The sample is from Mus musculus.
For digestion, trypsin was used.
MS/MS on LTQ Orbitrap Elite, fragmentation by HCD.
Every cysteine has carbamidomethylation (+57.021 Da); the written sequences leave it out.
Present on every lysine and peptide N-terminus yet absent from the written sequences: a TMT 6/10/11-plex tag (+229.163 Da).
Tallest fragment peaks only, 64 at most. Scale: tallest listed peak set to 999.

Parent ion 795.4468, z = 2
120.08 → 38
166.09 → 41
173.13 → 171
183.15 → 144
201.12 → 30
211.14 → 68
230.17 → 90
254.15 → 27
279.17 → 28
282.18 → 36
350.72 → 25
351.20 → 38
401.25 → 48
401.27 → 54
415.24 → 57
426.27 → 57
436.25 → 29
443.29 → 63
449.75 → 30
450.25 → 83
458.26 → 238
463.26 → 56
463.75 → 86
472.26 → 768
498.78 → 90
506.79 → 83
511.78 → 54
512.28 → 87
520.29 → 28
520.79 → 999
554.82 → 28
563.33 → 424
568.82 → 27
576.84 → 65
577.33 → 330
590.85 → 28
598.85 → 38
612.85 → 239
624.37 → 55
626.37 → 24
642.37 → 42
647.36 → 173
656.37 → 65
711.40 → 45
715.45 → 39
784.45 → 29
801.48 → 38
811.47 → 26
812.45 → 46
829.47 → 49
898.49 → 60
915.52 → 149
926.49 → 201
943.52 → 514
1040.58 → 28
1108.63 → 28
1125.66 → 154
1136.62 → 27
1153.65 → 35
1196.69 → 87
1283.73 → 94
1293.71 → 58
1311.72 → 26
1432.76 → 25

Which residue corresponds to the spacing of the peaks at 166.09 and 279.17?
The residue mass of leucine or isoleucine (L/I) is 113.08, which matches the gap of 113.08.

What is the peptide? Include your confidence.
GRPTSTNPIASIF [99%]

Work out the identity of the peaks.
| m/z | ion |
|---|---|
| 120.08 | F immonium |
| 166.09 | y1 |
| 173.13 | SI-CO internal |
| 183.15 | PI-CO internal |
| 201.12 | SI internal |
| 211.14 | PI internal |
| 230.17 | intact tag |
| 279.17 | y2 |
| 282.18 | PIA internal |
| 415.24 | b6^2+ |
| 426.27 | b2-NH3 |
| 443.29 | b2 |
| 463.26 | b7-H2O^2+ |
| 463.75 | b7-NH3^2+ |
| 472.26 | b7^2+ |
| 511.78 | b8-H2O^2+ |
| 512.28 | b8-NH3^2+ |
| 520.79 | b8^2+ |
| 568.82 | b9-NH3^2+ |
| 577.33 | b9^2+ |
| 612.85 | b10^2+ |
| 624.37 | b4-NH3 |
| 647.36 | b11-H2O^2+ |
| 656.37 | b11^2+ |
| 711.40 | b5-NH3 |
| 801.48 | a6 |
| 812.45 | b6-NH3 |
| 829.47 | b6 |
| 915.52 | a7 |
| 926.49 | b7-NH3 |
| 943.52 | b7 |
| 1040.58 | b8 |
| 1125.66 | a9 |
| 1153.65 | b9 |
| 1283.73 | a11 |
| 1293.71 | b11-H2O |
| 1311.72 | b11 |

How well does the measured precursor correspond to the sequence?
From the calculated m/z, 795.4461, an error of +0.9 ppm follows.

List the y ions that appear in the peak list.
y1 and y2.

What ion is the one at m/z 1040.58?
The annotation at m/z 1040.58 is b8, which stands for the first 8 residues (GRPTSTNP), charge 1+.